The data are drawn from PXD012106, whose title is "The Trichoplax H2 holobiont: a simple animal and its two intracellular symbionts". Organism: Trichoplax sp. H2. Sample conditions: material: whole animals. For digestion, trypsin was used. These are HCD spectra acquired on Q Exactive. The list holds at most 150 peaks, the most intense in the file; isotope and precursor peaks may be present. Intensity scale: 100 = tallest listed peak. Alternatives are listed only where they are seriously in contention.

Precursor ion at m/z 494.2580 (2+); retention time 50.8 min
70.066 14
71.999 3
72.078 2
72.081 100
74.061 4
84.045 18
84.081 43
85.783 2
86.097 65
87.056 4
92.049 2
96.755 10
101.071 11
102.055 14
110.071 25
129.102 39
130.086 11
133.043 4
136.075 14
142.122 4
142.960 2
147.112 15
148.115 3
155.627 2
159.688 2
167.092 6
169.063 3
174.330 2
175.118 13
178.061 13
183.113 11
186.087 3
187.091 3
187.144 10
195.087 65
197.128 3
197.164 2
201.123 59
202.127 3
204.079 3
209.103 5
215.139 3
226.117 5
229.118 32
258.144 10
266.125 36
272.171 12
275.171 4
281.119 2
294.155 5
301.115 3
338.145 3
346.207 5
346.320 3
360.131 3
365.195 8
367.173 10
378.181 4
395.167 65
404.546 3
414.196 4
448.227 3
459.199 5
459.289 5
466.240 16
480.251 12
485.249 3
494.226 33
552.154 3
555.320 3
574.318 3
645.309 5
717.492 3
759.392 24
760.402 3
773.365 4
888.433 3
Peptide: VEANDLAQK
Match confidence: secure
Lower-ranked matches: -
Mods: none | Elemental formula: C41H70N12O16 | Monoisotopic mass: 986.5033 Da | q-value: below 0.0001 | Protein match: RNA helicase (TRIADDRAFT_55837, B3RW01) | Precursor neutral mass: 986.501 Da
Fragment annotation: immonium V 72.081 | immonium E-H2O 84.045 | immonium K-NH3 84.081 | immonium L/I 86.097 | immonium N 87.056 | immonium Q 101.071 | immonium E 102.055 | y1-H2O 129.102 | y1-NH3 130.086 | y1 147.112 | y1 13C 148.115 | a2 201.123 | a2 13C 202.127 | b2 229.118 | y2-NH3 258.144 | y2 275.171 | internal AND 301.115 | y3 346.207 | b4 414.196 | y4 459.289 | precursor-H2O 2+ 485.249 | y5 574.318 | y7 759.392 | y7 13C 760.402 | y8 888.433